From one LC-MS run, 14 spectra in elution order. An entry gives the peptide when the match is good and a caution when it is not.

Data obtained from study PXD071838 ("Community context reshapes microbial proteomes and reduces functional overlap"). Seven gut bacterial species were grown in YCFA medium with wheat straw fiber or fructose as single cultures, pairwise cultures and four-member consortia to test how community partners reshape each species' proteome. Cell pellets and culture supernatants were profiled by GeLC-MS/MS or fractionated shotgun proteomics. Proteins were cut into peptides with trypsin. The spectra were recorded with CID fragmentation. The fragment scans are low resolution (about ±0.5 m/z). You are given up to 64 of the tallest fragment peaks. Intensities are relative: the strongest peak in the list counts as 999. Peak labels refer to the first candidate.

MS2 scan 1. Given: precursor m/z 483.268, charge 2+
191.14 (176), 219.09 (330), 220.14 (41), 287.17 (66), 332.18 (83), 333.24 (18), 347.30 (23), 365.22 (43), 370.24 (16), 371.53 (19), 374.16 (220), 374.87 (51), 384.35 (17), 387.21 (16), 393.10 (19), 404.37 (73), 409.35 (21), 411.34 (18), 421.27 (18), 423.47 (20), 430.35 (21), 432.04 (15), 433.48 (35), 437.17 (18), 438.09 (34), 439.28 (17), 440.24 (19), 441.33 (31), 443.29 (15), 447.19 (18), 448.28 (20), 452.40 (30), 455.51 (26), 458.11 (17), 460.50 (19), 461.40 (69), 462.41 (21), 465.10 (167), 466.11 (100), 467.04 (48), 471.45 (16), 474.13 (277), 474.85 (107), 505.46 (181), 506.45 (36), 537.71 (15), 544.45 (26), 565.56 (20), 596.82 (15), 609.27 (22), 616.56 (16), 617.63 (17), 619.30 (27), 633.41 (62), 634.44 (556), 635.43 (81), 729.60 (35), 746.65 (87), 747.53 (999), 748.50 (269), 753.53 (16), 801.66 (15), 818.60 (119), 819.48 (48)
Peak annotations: 347.30 (y3 +SIK), 404.37 (y4 +G), 505.46 (y5 +T), 634.44 (y6 +Q(deam)), 747.53 (y7 +I), 818.60 (y8 +A), 219.09 (b2 +FA), 332.18 (b3 +I), 461.40 (b4 +Q(deam)), 619.30 (b6 +TG), 819.48 (b8 +SI), 729.60 (y7-H2O), 544.45 (b5-H2O), 191.14 (a2), 474.13 (precursor-H2O++), 462.41 (b4 M+1), 506.45 (y5 M+1), 635.43 (y6 M+1), 748.50 (y7 M+1)
Suggested sequence: FAIQ(deam)TGSIK (0.99)
Calculated mass: 964.5229 Da | Bond coverage: 7 of 8 | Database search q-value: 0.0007 | Precursor neutral mass: 964.521 Da

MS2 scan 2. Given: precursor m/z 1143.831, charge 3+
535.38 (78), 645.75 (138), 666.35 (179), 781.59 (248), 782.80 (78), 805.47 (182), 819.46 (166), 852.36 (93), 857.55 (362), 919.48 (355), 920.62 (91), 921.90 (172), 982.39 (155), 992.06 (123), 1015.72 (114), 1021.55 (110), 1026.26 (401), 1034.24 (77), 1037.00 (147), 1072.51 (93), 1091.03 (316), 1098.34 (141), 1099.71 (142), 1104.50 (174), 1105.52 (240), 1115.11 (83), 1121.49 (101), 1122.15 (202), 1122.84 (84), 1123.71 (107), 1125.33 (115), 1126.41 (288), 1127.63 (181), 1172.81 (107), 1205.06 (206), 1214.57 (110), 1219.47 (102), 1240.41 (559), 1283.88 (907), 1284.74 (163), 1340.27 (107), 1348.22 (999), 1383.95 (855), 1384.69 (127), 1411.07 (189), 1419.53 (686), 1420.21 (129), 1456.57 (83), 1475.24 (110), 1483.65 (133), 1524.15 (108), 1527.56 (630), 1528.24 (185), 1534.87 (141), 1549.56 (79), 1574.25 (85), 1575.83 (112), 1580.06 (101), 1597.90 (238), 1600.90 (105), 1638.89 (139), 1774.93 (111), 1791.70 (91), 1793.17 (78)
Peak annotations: 535.38 (y5), 1123.71 (y10), 819.46 (y15++), 919.48 (y17++ +AE), 1026.26 (y19++ +N(deam)V), 1091.03 (y20++ +E), 1205.06 (y22++ +EV), 1240.41 (y23++ +A), 1283.88 (y24++ +S), 1348.22 (y25++ +E), 1419.53 (y27++ +AA), 1527.56 (y29++ +SE), 1021.55 (b10), 1105.52 (y10-H2O), 1597.90 (b30-H2O++), 1383.95 (b26++ or y26++)
Suggested sequence: NNM(ox)SEAAESAEVEN(deam)VAESQDALSEEDKTSEAK (0.60); else NNM(ox)SEAAESAEVENVAESQDALSEEDKTSEAK via the M+1 peak (0.20); else NNM(ox)SEAAESAEVENVAESQ(deam)DALSEEDKTSEAK (0.10)
Precursor neutral mass: 3428.471 Da

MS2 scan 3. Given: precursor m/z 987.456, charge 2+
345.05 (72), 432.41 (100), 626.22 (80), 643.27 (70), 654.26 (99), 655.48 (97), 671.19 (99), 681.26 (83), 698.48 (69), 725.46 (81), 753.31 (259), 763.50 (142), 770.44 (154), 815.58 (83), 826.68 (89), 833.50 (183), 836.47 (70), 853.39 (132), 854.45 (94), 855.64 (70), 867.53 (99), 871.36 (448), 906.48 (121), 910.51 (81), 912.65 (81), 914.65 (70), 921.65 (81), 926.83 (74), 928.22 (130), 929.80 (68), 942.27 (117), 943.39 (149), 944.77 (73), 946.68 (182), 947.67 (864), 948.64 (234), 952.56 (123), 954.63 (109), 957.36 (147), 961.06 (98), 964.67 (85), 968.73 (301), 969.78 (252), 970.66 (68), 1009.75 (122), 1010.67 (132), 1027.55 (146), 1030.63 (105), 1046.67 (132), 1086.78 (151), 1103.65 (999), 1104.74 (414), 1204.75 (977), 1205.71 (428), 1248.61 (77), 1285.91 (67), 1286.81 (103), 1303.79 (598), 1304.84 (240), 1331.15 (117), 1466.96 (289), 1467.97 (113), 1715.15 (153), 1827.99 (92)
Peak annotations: 432.41 (y4), 833.50 (y8), 947.67 (y9 +N), 1046.67 (y10 +V), 1103.65 (y11 +G), 1204.75 (y12 +T), 1303.79 (y13 +V), 1466.96 (y14 +Y), 345.05 (b3 +DND), 770.44 (b6 +YYV), 871.36 (b7 +T), 1027.55 (b9 +GV), 1827.99 (b17), 1285.91 (y13-H2O), 1286.81 (y13-NH3), 654.26 (b5-NH3), 753.31 (b6-NH3), 853.39 (b7-H2O), 910.51 (b8-H2O), 643.27 (a5), 815.58 (y8-H2O or y15++), 948.64 (y9 M+1), 1104.74 (y11 M+1), 1205.71 (y12 M+1), 1304.84 (y13 M+1), 1467.97 (y14 M+1)
Suggested sequence: DNDYYVTGVNESNATALK (0.99)
Calculated mass: 1972.9014 Da | Bond coverage: 10 of 17 | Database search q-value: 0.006 | Precursor neutral mass: 1972.897 Da | Peptide ends: one end was not made by the enzyme

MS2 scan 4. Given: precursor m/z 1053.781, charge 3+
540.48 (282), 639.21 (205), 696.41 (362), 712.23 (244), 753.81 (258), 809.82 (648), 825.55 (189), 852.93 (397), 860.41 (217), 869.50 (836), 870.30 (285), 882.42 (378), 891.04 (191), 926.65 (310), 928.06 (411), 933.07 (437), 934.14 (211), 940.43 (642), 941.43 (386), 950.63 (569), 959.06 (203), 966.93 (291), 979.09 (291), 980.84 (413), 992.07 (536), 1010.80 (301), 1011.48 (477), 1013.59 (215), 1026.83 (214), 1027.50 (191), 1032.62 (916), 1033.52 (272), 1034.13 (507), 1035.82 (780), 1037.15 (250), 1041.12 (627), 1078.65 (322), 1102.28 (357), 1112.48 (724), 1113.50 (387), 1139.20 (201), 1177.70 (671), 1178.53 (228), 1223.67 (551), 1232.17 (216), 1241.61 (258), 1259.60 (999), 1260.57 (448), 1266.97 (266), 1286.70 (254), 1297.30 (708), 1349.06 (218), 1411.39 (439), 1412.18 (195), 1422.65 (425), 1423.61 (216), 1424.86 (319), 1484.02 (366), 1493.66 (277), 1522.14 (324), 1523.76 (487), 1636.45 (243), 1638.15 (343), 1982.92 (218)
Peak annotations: 696.41 (y5), 825.55 (y6 +E), 940.43 (y7 +D), 1011.48 (y8 +A), 1112.48 (y9 +T), 1259.60 (y10 +M(ox)), 1422.65 (y11 +Y), 1523.76 (y12 +T), 1041.12 (y17++), 1139.20 (y19++ +PV), 882.42 (b8), 1078.65 (b10 +PV), 1177.70 (b11 +V), 950.63 (b17++), 1232.17 (b22++), 1411.39 (b25++ +EDN), 1241.61 (y10-H2O), 941.43 (y7 M+1), 1113.50 (y9 M+1), 1178.53 (b11 M+1), 1260.57 (y10 M+1), 1423.61 (y11 M+1)
Suggested sequence: VDHTDAENPVVTDEITYM(ox)TADEEDNYR via the M+1 peak (0.35); else VDHTDAEN(deam)PVVTDEITYM(ox)TADEEDNYR (0.10)
Precursor neutral mass: 3158.321 Da (M+1 peak)

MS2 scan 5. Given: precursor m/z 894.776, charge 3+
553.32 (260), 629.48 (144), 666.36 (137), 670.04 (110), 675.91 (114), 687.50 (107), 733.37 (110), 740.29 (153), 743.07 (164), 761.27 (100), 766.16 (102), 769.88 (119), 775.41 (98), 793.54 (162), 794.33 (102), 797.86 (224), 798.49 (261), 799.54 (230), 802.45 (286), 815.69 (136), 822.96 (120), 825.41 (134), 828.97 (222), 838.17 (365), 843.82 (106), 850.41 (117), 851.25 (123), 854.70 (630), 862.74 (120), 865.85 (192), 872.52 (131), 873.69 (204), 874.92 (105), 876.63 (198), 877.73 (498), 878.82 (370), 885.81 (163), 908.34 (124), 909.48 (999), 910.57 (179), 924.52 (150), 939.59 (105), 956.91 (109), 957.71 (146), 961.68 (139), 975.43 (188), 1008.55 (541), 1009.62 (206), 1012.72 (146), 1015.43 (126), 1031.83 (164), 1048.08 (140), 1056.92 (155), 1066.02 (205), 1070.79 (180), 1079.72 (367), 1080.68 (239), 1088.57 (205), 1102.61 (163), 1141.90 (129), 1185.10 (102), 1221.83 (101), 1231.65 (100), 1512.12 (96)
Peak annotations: 553.32 (y5), 666.36 (y6 +L), 909.48 (y8 +N(deam)Q), 1008.55 (y9 +V), 1079.72 (y10 +A), 797.86 (y17++), 854.70 (y18++ +I), 961.68 (y20++ +TI), 1141.90 (y24++), 1088.57 (b11), 802.45 (b18++), 838.17 (b19++ +A), 793.54 (b18-H2O++), 828.97 (b19-H2O++), 733.37 (a8), 910.57 (y8 M+1), 1009.62 (y9 M+1), 1080.68 (y10 M+1)
Suggested sequence: ALSETSATTIIGGGDSAAAVN(deam)QLGYADK (0.80); else ALSETSATTIIGGGDSAAAVNQ(deam)LGYADK (0.05)
Precursor neutral mass: 2681.306 Da

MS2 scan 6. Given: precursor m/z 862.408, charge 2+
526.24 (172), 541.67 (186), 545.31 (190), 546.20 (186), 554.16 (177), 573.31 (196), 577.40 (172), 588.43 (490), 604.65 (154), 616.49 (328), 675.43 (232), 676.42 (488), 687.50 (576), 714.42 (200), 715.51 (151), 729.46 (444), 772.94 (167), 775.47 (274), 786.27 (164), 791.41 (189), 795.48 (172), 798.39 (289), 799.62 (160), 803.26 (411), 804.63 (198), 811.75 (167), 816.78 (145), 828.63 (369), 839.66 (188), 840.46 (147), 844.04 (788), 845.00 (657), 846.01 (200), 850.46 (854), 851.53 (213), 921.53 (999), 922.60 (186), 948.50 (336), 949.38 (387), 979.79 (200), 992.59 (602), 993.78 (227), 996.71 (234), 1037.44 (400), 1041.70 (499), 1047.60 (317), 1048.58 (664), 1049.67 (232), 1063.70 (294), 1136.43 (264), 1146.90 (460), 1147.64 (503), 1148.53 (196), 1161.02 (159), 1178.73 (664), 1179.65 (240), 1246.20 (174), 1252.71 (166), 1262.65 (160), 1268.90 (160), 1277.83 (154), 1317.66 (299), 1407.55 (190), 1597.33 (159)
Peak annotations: 588.43 (y6), 687.50 (y7 +V), 850.46 (y8 +Y), 921.53 (y9 +A), 992.59 (y10 +A), 1063.70 (y11 +A), 1178.73 (y12 +D), 1277.83 (y13 +V), 803.26 (b8), 1037.44 (b10 +AY), 1136.43 (b11 +V), 1407.55 (b14 +GDV), 786.27 (b8-NH3), 851.53 (y8 M+1), 922.60 (y9 M+1), 993.78 (y10 M+1), 1179.65 (y12 M+1)
Suggested sequence: N(deam)TDDVDAAAYVGDVVAK (0.90)
Calculated mass: 1722.7948 Da | Bond coverage: 9 of 16 | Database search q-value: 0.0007 | Precursor neutral mass: 1722.801 Da

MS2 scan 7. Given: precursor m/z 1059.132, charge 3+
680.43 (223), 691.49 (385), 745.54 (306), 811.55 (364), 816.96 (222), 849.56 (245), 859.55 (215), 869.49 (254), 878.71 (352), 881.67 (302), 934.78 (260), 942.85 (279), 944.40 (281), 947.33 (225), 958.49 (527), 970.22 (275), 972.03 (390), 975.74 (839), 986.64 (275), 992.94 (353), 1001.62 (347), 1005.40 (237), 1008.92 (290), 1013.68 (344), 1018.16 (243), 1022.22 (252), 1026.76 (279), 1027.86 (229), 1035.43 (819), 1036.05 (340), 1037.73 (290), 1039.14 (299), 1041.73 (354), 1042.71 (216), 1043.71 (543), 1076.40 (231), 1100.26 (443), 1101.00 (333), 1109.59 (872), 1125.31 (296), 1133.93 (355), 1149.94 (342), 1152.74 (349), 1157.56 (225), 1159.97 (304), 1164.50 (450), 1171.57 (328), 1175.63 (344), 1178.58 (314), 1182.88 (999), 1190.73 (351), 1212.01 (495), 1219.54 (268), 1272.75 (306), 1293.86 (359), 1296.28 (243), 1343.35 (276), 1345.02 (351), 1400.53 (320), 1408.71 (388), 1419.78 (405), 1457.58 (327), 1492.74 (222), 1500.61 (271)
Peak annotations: 878.71 (y16++), 942.85 (y17++ +E), 1035.43 (y19++ +NA), 1182.88 (y21++ +FF), 811.55 (b7), 958.49 (b8 +F), 1219.54 (b10 +FN), 1419.78 (b12 +AE), 1400.53 (b25++), 1500.61 (b27++ +SN), 869.49 (y16-H2O++), 1026.76 (y19-H2O++), 680.43 (b6-H2O)
Suggested sequence: ENPDELLFFNAEGSNTGQYDEAEDISNR via the M+1 peak (0.80)
Precursor neutral mass: 3174.374 Da (M+1 peak)

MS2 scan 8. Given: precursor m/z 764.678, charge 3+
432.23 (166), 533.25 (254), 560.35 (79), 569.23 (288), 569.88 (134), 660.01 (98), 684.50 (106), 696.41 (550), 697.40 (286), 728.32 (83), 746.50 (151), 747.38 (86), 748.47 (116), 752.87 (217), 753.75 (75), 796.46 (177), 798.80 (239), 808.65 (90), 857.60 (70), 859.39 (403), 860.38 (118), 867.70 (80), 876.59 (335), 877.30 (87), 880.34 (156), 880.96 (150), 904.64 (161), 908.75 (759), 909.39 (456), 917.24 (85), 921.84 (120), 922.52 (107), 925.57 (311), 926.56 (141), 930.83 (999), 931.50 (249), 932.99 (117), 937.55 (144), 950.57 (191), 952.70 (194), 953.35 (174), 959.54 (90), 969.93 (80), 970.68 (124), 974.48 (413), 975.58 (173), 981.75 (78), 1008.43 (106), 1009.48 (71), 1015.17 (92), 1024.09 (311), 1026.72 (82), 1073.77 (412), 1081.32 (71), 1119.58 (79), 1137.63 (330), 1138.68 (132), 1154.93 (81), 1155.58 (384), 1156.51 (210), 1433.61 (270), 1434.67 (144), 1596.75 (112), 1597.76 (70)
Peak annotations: 432.23 (y4), 533.25 (y5 +T), 696.41 (y6 +Y), 859.39 (y7 +Y), 974.48 (y8 +D), 1137.63 (y9 +Y), 684.50 (y11++ +TE), 796.46 (b7), 925.57 (b8 +E), 1155.58 (b10 +TE), 660.01 (b11++ +Y), 1433.61 (b12 +D), 1596.75 (b13 +Y), 959.54 (b16++ +YTG), 1024.09 (b17++ +E), 1073.77 (b18++ +V), 1119.58 (y9-H2O), 560.35 (y9-H2O++), 950.57 (b16-H2O++), 1015.17 (b17-H2O++), 569.23 (y9++ or b10-H2O++), 798.80 (b13++ or y13++), 880.34 (b14++ or y14++), 930.83 (b15++ or y15++), 860.38 (y7 M+1), 926.56 (b8 M+1), 975.58 (y8 M+1), 1138.68 (y9 M+1), 1156.51 (b10 M+1), 1434.67 (b12 M+1), 1597.76 (b13 M+1)
Suggested sequence: IN(deam)GFTYVETEYDYYTGEVK (0.75)
Precursor neutral mass: 2291.012 Da

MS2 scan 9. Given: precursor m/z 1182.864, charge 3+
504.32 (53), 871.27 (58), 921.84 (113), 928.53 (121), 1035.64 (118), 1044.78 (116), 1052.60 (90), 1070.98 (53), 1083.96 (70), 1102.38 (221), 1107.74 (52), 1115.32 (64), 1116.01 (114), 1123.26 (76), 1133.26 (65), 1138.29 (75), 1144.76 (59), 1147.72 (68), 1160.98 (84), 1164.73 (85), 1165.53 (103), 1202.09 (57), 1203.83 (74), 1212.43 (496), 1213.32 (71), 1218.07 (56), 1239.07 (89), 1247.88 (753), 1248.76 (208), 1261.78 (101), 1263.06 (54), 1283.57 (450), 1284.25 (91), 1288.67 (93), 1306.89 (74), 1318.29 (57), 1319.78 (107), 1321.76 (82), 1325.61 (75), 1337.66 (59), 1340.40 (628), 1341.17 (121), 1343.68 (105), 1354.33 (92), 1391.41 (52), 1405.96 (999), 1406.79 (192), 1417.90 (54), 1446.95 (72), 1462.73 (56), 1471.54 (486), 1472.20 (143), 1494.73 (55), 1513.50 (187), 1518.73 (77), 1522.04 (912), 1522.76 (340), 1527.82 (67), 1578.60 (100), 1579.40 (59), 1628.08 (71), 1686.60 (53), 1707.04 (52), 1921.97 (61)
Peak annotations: 928.53 (y7), 1319.78 (y10 +EFD), 921.84 (y15++), 1102.38 (y18++ +DFV), 1212.43 (y20++ +GY), 1247.88 (y21++ +A), 1283.57 (y22++ +A), 1340.40 (y23++ +N), 1405.96 (y24++ +M), 1471.54 (y25++ +M), 1522.04 (y26++ +T), 1578.60 (y27++ +I), 504.32 (b5), 1052.60 (b10), 1343.68 (b13 +AGY), 1203.83 (y20-H2O++), 1239.07 (y21-H2O++), 1462.73 (y25-H2O++), 1513.50 (y26-H2O++), 1035.64 (b10-NH3), 1325.61 (b13-H2O)
Suggested sequence: GFDAITMMNAAGYDFVTLGN(deam)HEFDYGYEQLR (0.85)
Calculated mass: 3545.5544 Da | Bond coverage: 12 of 30 | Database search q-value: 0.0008 | Precursor neutral mass: 3545.570 Da

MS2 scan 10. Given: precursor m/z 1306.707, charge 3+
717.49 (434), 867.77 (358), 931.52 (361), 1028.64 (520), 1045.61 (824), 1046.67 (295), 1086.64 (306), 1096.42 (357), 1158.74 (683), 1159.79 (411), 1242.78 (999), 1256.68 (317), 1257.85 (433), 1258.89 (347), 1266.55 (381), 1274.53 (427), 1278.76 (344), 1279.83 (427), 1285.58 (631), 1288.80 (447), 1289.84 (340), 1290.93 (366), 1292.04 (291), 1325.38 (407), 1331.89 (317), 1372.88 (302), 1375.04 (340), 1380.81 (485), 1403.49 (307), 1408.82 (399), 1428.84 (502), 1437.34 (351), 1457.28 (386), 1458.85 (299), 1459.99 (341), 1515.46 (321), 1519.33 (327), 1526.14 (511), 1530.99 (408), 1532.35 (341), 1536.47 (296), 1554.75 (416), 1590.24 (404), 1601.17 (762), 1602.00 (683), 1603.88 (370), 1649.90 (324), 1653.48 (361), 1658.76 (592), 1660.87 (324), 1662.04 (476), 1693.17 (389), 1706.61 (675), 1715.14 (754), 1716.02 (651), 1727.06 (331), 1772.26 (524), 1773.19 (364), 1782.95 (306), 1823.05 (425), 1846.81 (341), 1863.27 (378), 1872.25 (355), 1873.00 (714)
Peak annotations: 717.49 (y6), 1045.61 (y9 +DNV), 1158.74 (y10 +L), 1257.85 (y11 +V), 1526.14 (y28++), 1603.88 (y29++ +R), 1278.76 (b12), 1380.81 (b26++), 1437.34 (b27++ +L), 1823.05 (b34++), 1046.67 (y9 M+1), 1159.79 (y10 M+1), 1258.89 (y11 M+1)
Suggested sequence: IAVVTIN(deam)RPEALNALNSAVLDELNEVLDNVDLNTVR (0.35); else IAVVTINRPEALNALNSAVLDELNEVLDNVDLNTVR via the M+1 peak (0.30); else IAVVTINRPEALNALNSAVLDELN(deam)EVLDNVDLNTVR (0.10); else IAVVTINRPEALN(deam)ALNSAVLDELNEVLDNVDLNTVR (0.05)
Precursor neutral mass: 3917.099 Da

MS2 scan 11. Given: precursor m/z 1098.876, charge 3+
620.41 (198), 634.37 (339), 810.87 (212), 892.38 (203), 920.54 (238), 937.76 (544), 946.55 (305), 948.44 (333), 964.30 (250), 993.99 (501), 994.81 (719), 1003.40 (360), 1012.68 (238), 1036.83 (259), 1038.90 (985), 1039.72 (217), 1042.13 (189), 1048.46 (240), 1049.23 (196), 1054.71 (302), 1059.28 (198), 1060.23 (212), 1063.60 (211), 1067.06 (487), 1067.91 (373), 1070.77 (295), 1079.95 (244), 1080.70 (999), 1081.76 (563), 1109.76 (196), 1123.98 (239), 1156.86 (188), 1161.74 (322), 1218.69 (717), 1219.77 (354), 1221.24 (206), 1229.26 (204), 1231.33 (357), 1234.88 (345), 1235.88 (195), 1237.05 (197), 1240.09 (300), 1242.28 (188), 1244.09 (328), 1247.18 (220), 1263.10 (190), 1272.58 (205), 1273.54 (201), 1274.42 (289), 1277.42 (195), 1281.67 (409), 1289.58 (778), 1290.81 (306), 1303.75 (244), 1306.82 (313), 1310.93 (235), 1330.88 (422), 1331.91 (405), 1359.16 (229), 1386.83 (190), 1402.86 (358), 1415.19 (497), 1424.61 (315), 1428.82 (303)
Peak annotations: 634.37 (y6), 1048.46 (y10), 1161.74 (y11 +I), 1218.69 (y12 +G), 1289.58 (y13 +A), 1402.86 (y14 +L), 937.76 (y19++), 1042.13 (y30+++), 946.55 (b18++), 1003.40 (b19++ +L), 1038.90 (b20++ +A), 1067.06 (b21++ +G), 1123.98 (b22++ +I), 1330.88 (b26++), 1219.77 (y12 M+1)
Suggested sequence: VAEYAHEHGVVVEAELGTLAGIEDAVSVDADK via the M+1 peak (0.90)
Calculated mass: 3292.6099 Da | Bond coverage: 8 of 31 | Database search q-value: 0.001 | Precursor neutral mass: 3293.606 Da (M+1 peak)

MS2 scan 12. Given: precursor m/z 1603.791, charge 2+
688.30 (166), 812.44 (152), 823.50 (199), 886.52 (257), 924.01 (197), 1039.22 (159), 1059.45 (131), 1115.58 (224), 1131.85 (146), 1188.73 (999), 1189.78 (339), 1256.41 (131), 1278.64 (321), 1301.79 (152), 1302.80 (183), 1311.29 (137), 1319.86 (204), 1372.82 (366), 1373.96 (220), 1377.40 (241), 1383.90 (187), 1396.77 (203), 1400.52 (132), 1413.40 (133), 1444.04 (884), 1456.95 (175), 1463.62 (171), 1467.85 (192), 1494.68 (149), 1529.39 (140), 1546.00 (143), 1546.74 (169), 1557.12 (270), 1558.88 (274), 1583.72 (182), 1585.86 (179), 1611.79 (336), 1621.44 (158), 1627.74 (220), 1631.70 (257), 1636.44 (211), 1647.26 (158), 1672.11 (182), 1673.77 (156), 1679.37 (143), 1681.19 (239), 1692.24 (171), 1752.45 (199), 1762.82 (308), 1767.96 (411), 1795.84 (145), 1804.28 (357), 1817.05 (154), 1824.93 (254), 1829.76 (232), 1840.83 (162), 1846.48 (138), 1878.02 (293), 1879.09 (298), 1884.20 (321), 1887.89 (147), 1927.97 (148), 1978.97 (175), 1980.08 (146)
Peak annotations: 1188.73 (y12), 1301.79 (y13 +L), 1372.82 (y14 +A), 1444.04 (y15 +A), 1878.02 (y19), 1762.82 (b15), 1631.70 (b14-H2O), 1189.78 (y12 M+1), 1373.96 (y14 M+1), 1879.09 (y19 M+1)
Suggested sequence: EDYDIFSVVEMSYAIAALGGSIVIDTVDGR via the M+1 peak (0.65)
Precursor neutral mass: 3205.567 Da (M+1 peak)

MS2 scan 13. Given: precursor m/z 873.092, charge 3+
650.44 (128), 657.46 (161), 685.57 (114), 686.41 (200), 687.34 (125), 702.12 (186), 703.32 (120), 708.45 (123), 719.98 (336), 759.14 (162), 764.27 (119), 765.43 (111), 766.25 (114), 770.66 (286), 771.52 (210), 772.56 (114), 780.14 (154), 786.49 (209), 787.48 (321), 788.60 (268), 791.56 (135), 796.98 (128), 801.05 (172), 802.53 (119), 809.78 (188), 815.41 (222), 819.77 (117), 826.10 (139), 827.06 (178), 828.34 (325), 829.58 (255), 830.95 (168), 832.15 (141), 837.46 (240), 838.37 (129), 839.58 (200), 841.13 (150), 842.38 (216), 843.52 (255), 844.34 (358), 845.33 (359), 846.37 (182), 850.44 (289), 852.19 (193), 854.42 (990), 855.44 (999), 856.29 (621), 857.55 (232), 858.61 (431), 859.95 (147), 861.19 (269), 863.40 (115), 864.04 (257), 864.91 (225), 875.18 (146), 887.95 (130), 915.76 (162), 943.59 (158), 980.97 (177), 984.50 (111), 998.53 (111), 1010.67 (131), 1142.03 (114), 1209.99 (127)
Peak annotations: no ion series assigned
Suggested sequence: unidentified
Precursor neutral mass: 2616.254 Da

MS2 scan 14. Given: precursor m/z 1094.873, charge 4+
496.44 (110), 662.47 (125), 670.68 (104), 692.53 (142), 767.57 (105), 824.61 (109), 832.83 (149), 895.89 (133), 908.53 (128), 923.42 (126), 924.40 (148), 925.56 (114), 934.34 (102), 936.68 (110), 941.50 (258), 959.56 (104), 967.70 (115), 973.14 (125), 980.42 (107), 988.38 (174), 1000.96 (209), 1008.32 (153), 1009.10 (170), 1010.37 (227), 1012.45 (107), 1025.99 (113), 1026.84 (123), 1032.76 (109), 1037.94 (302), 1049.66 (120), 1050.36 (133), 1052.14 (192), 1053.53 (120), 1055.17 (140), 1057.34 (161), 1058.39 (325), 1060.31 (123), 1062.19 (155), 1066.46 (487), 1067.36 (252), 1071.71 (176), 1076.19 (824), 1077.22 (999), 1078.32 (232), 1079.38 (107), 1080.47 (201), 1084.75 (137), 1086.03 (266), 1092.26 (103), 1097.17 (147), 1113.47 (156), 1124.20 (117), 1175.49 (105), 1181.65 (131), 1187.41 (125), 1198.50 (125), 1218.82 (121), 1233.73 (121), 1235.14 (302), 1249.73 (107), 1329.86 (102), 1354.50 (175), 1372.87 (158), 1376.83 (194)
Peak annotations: no ion series assigned
Suggested sequence: no peptide assigned
Precursor neutral mass: 4375.463 Da